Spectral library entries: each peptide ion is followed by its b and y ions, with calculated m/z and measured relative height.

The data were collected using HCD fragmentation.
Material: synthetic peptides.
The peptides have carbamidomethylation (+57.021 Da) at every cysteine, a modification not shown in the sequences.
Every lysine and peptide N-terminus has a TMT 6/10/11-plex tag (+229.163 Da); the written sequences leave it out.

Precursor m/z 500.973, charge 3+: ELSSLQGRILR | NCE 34
<pre>
175.119;826 "y1"
288.203;140 "y2"
307.708;81 "y5²⁺"
359.213;244 "b1"
371.738;35 "y6²⁺"
401.287;174 "y3"
428.280;58 "y7²⁺"
471.796;23 "y8²⁺"
472.297;221 "b2"
515.312;105 "y9²⁺"
550.817;372 "b8²⁺"
559.329;279 "b3"
571.854;500 "y10²⁺"
607.359;302 "b9²⁺"
614.410;58 "y5"
646.361;1000 "b4"
663.901;686 "b10²⁺"
759.445;256 "b5"
887.504;35 "b6"
</pre>

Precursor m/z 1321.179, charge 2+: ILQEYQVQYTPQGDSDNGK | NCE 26
<pre>
343.254;200 "b1"
456.338;200 "b2"
547.340;600 "y3"
713.440;400 "b4"
749.399;600 "y5"
876.503;200 "b5"
1004.561;400 "b6"
1103.630;600 "b7"
1146.559;1000 "y9"
1231.688;200 "b8"
1247.607;400 "y10"
1394.752;200 "b9"
1495.799;400 "b10"
</pre>

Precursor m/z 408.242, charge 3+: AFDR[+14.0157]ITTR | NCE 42
<pre>
175.119;1000 "y1"
276.167;230 "y2"
301.207;670 "b1"
330.711;360 "y5²⁺"
367.213;340 "b4²⁺"
377.214;690 "y3"
388.225;50 "y6²⁺"
423.755;40 "b5²⁺"
448.276;310 "b2"
461.759;100 "y7²⁺"
474.279;40 "b6²⁺"
490.298;440 "y4"
563.303;470 "b3"
</pre>

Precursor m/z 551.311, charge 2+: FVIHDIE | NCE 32
<pre>
148.060;20 "y1"
261.145;30 "y2"
363.729;190 "b4²⁺"
377.239;30 "b1"
421.242;1000 "b5²⁺"
476.307;120 "b2"
477.784;70 "b6²⁺"
513.230;30 "y4"
589.391;310 "b3"
726.450;30 "b4"
841.477;50 "b5"
</pre>

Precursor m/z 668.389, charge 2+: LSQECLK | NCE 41
<pre>
343.254;550 "b1"
376.276;1000 "y1"
430.286;340 "b2"
489.360;280 "y2"
558.345;250 "b3"
649.390;660 "y3"
687.387;560 "b4"
778.433;260 "y4"
906.492;110 "y5"
960.502;190 "b6"
993.524;590 "y6"
</pre>

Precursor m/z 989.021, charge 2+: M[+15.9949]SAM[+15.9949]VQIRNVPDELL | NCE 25
<pre>
132.102;10 "y1"
377.206;344 "b1"
464.238;115 "b2"
535.275;125 "b3"
586.308;615 "y5"
589.815;52 "b8²⁺"
598.835;31 "y10²⁺"
646.836;115 "b9²⁺"
682.310;21 "b4"
685.377;42 "y6"
696.370;344 "b10²⁺"
781.379;73 "b5"
802.410;1000 "b12²⁺"
866.932;292 "b13²⁺"
909.437;83 "b6"
923.474;365 "b14²⁺"
955.521;167 "y8"
1022.521;62 "b7"
1068.605;62 "y9"
1196.663;83 "y10"
1295.732;62 "y11"
1391.734;83 "b10"
1513.804;31 "y13"
1600.836;42 "y14"
</pre>

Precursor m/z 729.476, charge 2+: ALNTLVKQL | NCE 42
<pre>
260.160;20 "y2"
301.207;1000 "b1"
414.291;410 "b2"
415.289;70 "y5²⁺"
528.334;370 "b3"
599.900;150 "b7²⁺"
617.418;370 "y3"
629.382;430 "b4"
663.929;50 "b8²⁺"
716.487;180 "y4"
742.466;400 "b5"
829.571;70 "y5"
841.534;220 "b6"
930.619;60 "y6"
1044.661;110 "y7"
1157.745;40 "y8"
</pre>

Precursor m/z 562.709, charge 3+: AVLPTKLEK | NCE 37
<pre>
301.207;380 "b1"
376.276;240 "y1"
400.276;600 "b2"
488.334;70 "y4²⁺"
505.318;170 "y2"
513.360;590 "b3"
534.863;140 "b6²⁺"
538.858;40 "y5²⁺"
587.384;1000 "y6²⁺"
591.405;80 "b7²⁺"
618.402;190 "y3"
643.926;380 "y7²⁺"
655.926;140 "b8²⁺"
693.460;260 "y8²⁺"
711.460;40 "b5"
975.660;30 "y4"
1076.708;40 "y5"
1173.761;280 "y6"
1286.845;20 "y7"
</pre>

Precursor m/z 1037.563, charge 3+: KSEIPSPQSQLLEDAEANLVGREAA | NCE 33
<pre>
294.218;10 "b1²⁺"
337.734;10 "b2²⁺"
402.255;360 "b3²⁺"
446.236;40 "y4"
458.797;390 "b4²⁺"
503.257;430 "y5"
507.323;120 "b5²⁺"
550.839;440 "b6²⁺"
587.428;90 "b1"
599.366;30 "b7²⁺"
602.326;180 "y6"
663.395;530 "b8²⁺"
674.460;40 "b2"
706.911;360 "b9²⁺"
715.410;360 "y7"
770.940;1000 "b10²⁺"
803.503;350 "b3"
827.482;860 "b11²⁺"
829.453;200 "y8"
884.024;310 "b12²⁺"
900.490;290 "y9"
916.587;650 "b4"
948.546;190 "b13²⁺"
1006.059;290 "b14²⁺"
1013.640;20 "b5"
1029.532;210 "y10"
1041.578;90 "b15²⁺"
1098.051;50 "y21²⁺"
1106.099;90 "b16²⁺"
1141.618;40 "b17²⁺"
1198.639;70 "b18²⁺"
1215.596;310 "y12"
1255.181;30 "b19²⁺"
1304.715;10 "b20²⁺"
1325.783;80 "b8"
1344.639;380 "y13"
1412.815;30 "b9"
1457.723;290 "y14"
1540.874;20 "b10"
1570.807;110 "y15"
1653.958;10 "b11"
1698.866;10 "y16"
1785.898;40 "y17"
</pre>

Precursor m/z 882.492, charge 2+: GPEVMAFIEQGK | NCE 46
<pre>
287.192;360 "b1"
376.276;230 "y1"
384.244;60 "b2"
433.297;210 "y2"
513.287;1000 "b3"
561.356;120 "y3"
612.355;580 "b4"
690.398;80 "y4"
743.396;480 "b5"
803.482;40 "y5"
814.433;320 "b6"
950.551;30 "y6"
961.501;110 "b7"
1021.588;20 "y7"
1074.586;20 "b8"
</pre>

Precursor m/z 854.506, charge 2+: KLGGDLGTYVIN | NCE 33
<pre>
133.061;50 "y1"
246.145;90 "y2"
521.837;60 "b6²⁺"
550.347;110 "b7²⁺"
587.428;30 "b1"
600.871;610 "b8²⁺"
682.403;1000 "b9²⁺"
700.512;20 "b2"
731.937;660 "b10²⁺"
788.479;110 "b11²⁺"
929.582;50 "b5"
1042.666;20 "b6"
1099.688;20 "b7"
1200.735;40 "b8"
1363.799;40 "b9"
1462.867;30 "b10"
</pre>